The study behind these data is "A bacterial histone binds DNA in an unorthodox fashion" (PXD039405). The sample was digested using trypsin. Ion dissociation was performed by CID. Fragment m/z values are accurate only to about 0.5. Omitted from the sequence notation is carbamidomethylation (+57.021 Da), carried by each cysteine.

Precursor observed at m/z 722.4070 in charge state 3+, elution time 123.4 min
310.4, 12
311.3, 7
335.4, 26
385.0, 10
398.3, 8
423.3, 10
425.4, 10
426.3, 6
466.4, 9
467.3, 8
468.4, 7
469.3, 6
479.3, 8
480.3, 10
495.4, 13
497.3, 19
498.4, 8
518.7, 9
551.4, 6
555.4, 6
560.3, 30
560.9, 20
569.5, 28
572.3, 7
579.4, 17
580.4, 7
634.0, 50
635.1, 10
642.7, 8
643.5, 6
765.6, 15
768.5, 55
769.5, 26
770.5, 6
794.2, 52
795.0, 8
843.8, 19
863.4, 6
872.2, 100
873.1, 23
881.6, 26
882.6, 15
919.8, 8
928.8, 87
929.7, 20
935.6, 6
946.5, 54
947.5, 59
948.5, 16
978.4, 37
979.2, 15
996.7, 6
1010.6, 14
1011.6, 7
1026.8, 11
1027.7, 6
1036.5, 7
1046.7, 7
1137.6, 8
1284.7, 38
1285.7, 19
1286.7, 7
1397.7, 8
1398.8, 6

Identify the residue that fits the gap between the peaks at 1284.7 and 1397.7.
The gap comes to 113.0. The residue that fits is leucine or isoleucine (L/I), residue mass 113.1.

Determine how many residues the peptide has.
20 residues long.

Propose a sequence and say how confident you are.
IPVIGVGESTTTEIVPFLHR (99%)

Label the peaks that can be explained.
310.4,b3
335.4,y5++
385.0,y6++
423.3,b4
425.4,y3
480.3,b5
551.4,a6
555.4,y4-NH3
569.5,b12-H2O++
572.3,y4
579.4,b6
580.4,b6 isotope
634.0,b13-H2O++
642.7,b13++
765.6,y13++
768.5,y6
769.5,y6 isotope
794.2,y14++
843.8,y15++
872.2,y16++
881.6,y7
882.6,y7 isotope
928.8,y17++
935.6,b10-H2O
978.4,y18++
1010.6,y8
1011.6,y8 isotope
1026.8,y19++
1036.5,b11-H2O
1137.6,b12-H2O
1284.7,b13
1285.7,b13 isotope
1397.7,b14
1398.8,b14 isotope

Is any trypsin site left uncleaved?
Zero missed sites.

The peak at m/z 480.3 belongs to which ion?
m/z 480.3 is b5: the first 5 residues (IPVIG), charge 1+.

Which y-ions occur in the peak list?
y3, y4, y5, y6, y7, y8, y13, y14, y15, y16, y17, y18 and y19.